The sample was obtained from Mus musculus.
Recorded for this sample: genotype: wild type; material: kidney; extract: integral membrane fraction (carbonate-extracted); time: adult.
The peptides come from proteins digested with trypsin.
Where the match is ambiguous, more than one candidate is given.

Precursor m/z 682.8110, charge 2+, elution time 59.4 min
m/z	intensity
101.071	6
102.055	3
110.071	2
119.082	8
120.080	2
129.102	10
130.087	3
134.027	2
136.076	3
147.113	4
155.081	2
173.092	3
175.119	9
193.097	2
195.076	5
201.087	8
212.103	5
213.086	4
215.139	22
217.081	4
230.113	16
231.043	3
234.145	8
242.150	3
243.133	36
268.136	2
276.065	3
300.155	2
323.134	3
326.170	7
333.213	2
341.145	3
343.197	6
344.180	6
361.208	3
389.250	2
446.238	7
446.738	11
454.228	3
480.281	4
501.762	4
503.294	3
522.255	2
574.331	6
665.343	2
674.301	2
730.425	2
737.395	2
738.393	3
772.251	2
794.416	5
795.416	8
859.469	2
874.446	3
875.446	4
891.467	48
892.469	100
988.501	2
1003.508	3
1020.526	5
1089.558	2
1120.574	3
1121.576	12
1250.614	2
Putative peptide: C[Carbamidomethyl]N[Deamidated]TEEHIFVSK (probable)
Molecular formula: C58H89N15O21S
Calculated mass: 1363.6078 Da
Backbone bonds with an ion: 9 of 10
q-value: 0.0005
Protein match: Lysosome-associated membrane glycoprotein 1 (Lamp1, P11438)
Taxon: Mus musculus
Neutral mass: 1363.607 Da
Order not fixed by the main ion series: C1-N2
Matched peaks: 102.055 is imm E, 110.071 is imm H, 120.080 is imm F, 129.102 is y1-H2O, 130.087 is y1-NH3, 147.113 is y1, 234.145 is y2, 276.065 is b2, 333.213 is y3, 480.281 is y4, 674.301 is prec-NH3(2+), 730.425 is y6, 772.251 is b6, 859.469 is y7, 988.501 is y8, 1089.558 is y9